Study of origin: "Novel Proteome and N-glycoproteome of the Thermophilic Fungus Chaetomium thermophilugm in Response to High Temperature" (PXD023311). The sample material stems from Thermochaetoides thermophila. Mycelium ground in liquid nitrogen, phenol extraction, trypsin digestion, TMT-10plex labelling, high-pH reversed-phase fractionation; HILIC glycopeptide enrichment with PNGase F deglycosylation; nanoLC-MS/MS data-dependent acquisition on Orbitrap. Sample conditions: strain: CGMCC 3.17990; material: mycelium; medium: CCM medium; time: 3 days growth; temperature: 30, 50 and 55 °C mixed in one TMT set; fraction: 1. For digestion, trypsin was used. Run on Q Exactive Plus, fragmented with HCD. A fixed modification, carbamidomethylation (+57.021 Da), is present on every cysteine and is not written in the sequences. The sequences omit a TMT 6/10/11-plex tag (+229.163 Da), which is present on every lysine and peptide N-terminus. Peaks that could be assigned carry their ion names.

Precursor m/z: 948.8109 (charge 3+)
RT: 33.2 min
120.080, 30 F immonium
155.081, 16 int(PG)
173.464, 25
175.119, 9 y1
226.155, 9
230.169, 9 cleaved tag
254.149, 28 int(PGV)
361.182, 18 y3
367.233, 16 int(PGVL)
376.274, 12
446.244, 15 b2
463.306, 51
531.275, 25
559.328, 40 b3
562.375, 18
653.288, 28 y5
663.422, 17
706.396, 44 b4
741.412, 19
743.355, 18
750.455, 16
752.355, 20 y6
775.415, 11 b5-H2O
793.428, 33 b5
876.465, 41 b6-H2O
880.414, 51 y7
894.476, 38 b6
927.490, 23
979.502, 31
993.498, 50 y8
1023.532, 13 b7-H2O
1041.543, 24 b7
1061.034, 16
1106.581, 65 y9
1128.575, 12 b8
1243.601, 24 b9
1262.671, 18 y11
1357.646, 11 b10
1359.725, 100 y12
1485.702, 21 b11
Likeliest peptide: SEIFSTFSDNQPGVLIQVYEGER, 99%
Mods: only the fixed ones
From protein: Heat shock protein 70-like protein (CTHT_0007430, G0RYP6)
Position in protein: 424-446
Measured neutral mass: 2843.411 Da